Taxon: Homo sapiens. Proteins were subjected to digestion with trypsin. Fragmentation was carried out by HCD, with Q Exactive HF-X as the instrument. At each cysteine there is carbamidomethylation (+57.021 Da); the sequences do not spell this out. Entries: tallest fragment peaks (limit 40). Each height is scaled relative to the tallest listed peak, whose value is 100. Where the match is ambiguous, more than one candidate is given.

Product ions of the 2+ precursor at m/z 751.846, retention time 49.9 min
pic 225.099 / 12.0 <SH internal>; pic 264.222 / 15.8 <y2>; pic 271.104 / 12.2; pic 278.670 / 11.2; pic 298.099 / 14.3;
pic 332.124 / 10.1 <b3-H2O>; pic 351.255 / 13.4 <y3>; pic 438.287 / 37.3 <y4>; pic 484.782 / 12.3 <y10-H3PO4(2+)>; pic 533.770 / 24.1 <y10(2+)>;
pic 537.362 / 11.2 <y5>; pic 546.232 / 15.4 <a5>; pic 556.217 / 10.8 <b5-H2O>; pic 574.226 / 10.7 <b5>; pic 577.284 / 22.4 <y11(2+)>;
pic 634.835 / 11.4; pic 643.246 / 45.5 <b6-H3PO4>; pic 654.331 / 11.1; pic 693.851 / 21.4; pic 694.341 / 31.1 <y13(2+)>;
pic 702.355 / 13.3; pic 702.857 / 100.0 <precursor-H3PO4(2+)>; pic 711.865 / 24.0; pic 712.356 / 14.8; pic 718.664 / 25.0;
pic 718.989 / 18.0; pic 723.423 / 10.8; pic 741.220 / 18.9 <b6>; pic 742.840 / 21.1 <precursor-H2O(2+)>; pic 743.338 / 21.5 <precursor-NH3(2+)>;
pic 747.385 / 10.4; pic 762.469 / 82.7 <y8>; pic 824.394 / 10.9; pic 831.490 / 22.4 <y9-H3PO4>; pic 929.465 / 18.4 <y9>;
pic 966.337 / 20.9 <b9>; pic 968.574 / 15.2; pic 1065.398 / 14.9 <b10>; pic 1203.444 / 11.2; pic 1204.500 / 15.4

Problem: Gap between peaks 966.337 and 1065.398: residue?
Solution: The gap is 99.061, which matches valine (V), residue mass 99.068.

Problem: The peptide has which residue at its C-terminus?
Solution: K = lysine.

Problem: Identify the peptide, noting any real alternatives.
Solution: DSFSHS[+79.9663]PGAVSSLK[+4.0251]
Estimated confidence: secure

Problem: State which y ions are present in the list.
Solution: y2, y3, y4, y5, y8, y9, y10, y11 and y13.

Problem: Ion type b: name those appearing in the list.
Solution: b5, b6, b9 and b10.

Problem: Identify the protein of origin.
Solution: WD repeat and coiled-coil-containing protein (WDCP, Q9H6R7), residues 685 to 698.

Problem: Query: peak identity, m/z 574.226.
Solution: You are looking at b5 at m/z 574.226, which corresponds to the first 5 residues (DSFSH), charge 1+.